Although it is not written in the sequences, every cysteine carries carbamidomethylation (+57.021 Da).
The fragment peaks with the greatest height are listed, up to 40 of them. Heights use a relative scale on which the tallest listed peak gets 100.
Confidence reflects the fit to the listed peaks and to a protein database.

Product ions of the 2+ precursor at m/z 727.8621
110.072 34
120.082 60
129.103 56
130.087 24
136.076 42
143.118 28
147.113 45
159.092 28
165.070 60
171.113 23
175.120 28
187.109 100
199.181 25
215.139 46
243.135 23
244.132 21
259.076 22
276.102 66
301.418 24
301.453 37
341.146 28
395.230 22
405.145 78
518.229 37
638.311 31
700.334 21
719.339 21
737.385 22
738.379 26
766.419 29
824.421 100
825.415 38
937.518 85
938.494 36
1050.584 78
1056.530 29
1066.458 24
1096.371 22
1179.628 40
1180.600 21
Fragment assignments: 187.109 (int. SV), 824.421 (y7), 405.145 (b3), 1050.584 (y9), 276.102 (b2), 120.082 (F immonium), 129.103 (y1-18), 215.139 (int. EL-28), 147.113 (y1), 1179.628 (y10), 518.229 (b4), 638.311 (y5), 341.146 (b3-64), 130.087 (y1-17), 243.135 (int. EL), 259.076 (b2-17), 395.230 (y3), 737.385 (y6), 700.334 (b6-18)
Leading candidate: M[Oxidation]QELLSVQDFTK
Chance of being right: 99%
Also possible: none
Modified residues: oxidation on M1
Theoretical neutral mass: 1453.7123 Da
Error: -1.8 ppm
Matched intensity: 57%
Backbone bonds with an ion: 8 of 11
Source protein: EH domain-containing protein 1a isoform X1 (ehd1a, A0AC58H618)
Protein positions: 357-368
Neutral mass: 1453.710 Da
Order not shown by the fragments: M1-Q2, Q8-D9, F10-T11

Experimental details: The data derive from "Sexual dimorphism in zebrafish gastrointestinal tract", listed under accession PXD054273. The specimen is from Danio rerio. The digestion used trypsin. Acquisition: HCD on Q Exactive HF.